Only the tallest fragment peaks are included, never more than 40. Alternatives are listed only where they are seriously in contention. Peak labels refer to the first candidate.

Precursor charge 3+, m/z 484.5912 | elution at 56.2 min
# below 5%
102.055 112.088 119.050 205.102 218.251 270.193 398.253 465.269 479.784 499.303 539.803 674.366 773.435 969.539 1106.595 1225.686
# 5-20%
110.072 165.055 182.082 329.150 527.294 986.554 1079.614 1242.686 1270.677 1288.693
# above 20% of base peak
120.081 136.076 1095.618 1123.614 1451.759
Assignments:
| m/z | ion |
|---|---|
| 182.082 | y(1) +Y |
| 329.150 | y(2) +F |
| 270.193 | b(2) +RI |
| 398.253 | b(3) +Q |
| 527.294 | b(4) +E |
| 674.366 | b(5) +F |
| 773.435 | b(6) +V |
| 465.269 | b(7)(2+) +R |
| 986.554 | b(8) +G |
| 1123.614 | b(9) +H |
| 1270.677 | b(10) +F |
| 969.539 | b(8)-NH3 |
| 1106.595 | b(9)-NH3 |
| 499.303 | a(4) |
| 1095.618 | a(9) |
| 1242.686 | a(10) |
| 1451.759 | p |
| 102.055 | Imm-E |
| 110.072 | Imm-H |
| 112.088 | Imm-R-NH3 |
| 120.081 | Imm-F |
| 136.076 | Imm-Y |
Assignment: RIQEFVRGHFY (prob. 0.99)
Modified residues: none
Precursor error: +3.3 ppm
Cleavages seen: 9 of 10
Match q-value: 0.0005
From protein: Glycogen [starch] synthase, muscle (GYS1, P13807)
Protein's organism: Homo sapiens
Precursor neutral mass: 1450.752 Da
Residues the ladder does not order: R1-I2

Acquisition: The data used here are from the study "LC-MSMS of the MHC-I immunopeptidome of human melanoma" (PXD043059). Material from Homo sapiens was analysed. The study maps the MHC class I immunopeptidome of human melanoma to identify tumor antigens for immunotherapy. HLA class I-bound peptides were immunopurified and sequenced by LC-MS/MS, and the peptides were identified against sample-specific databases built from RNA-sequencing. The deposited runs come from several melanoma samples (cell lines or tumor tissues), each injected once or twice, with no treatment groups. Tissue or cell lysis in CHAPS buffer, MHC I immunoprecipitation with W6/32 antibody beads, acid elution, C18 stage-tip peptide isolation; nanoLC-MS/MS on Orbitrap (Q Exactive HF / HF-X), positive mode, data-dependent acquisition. Experimental condition: extract: MHC class I immunoprecipitated peptides. The peptides were analyzed without enzymatic digestion.